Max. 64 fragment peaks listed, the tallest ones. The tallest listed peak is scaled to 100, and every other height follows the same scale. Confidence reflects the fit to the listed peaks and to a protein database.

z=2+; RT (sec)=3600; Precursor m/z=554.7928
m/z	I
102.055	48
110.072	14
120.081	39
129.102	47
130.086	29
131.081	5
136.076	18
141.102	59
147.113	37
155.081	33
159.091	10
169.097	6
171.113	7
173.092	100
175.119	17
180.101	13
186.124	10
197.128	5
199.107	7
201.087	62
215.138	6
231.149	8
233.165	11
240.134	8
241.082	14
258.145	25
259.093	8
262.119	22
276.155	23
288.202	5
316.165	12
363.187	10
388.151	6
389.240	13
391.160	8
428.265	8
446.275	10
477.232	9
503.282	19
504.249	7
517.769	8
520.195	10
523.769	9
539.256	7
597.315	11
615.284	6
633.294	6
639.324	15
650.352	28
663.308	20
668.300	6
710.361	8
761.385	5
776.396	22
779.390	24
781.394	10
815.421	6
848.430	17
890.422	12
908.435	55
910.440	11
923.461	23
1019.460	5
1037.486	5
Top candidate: [+57.0215]-KFIWNSEK (0.50); or K[+57.0215]FIWNSEK (0.40)
Positional isomers that this scan does not fully resolve.
Source protein: Sodium/potassium-transporting ATPase subunit beta-1 (Atp1b1, P14094); Neutral mass: 1107.571 Da
Matched peaks under the best match: y1 (147.113), y2 (276.155), y3 (363.187), y4 (477.232), y5 (663.308), y6 (776.396), y7 (923.461), b1 (186.124), b3 (446.275), y1-H2O (129.102), y1-NH3 (130.086), y2-H2O (258.145), b2-NH3 (316.165), b3-H2O (428.265), b6-H2O (815.421), imm. E (102.055), imm. F (120.081), imm. W (159.091)

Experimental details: Taxon: Mus musculus. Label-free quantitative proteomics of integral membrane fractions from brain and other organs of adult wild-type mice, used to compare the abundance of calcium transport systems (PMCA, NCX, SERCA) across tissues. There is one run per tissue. Peptides were produced with trypsin as the protease.